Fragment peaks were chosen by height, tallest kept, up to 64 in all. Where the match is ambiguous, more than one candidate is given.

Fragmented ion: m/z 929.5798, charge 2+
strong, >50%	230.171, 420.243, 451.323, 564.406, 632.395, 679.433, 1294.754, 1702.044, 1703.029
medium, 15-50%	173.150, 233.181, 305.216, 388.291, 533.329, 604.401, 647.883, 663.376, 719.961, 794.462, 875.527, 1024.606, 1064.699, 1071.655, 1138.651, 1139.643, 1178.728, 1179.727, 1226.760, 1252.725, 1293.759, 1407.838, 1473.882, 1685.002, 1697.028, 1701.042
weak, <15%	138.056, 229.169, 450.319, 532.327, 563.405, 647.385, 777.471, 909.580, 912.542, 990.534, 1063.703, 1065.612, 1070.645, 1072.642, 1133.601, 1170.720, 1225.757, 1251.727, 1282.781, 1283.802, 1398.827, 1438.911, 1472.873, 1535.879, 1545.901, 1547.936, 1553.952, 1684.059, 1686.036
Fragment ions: [(451.32, "y1 +K[+304.2071]"), (564.41, "y2 +I"), (679.43, "y3 +D"), (794.46, "y4 +D"), (1226.76, "y5 +K[+304.2071]"), (1438.91, "y7 +LV"), (719.96, "y7^2"), (420.24, "b1 +[+304.2071]-D"), (533.33, "b2 +L"), (632.40, "b3 +V"), (1064.70, "b4 +K[+304.2071]"), (1179.73, "b5 +D"), (1294.75, "b6 +D"), (647.88, "b6^2"), (1407.84, "b7 +I"), (604.40, "a3"), (305.22, "whole tag")]
Peptide: [+304.2071]-DLVK[+304.2071]DDIK[+304.2071]
Confidence: very high, 99%
Modified residues: a TMTpro tag on the N-terminus, a TMTpro tag on K4 and a TMTpro tag on K8 | Calculated monoisotopic mass: 1857.1393 Da | Intensity explained: 46% | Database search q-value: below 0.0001 | From protein: Pyruvate dehydrogenase protein X component, mitochondrial (Pdhx, Q8BKZ9) | Measured neutral mass: 1857.145 Da

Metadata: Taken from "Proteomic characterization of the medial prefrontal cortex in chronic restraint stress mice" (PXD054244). This one is from Mus musculus. Experimental condition: material: medial prefrontal cortex. Cleavage enzyme: trypsin. Mass spectrometer: Orbitrap Fusion Lumos.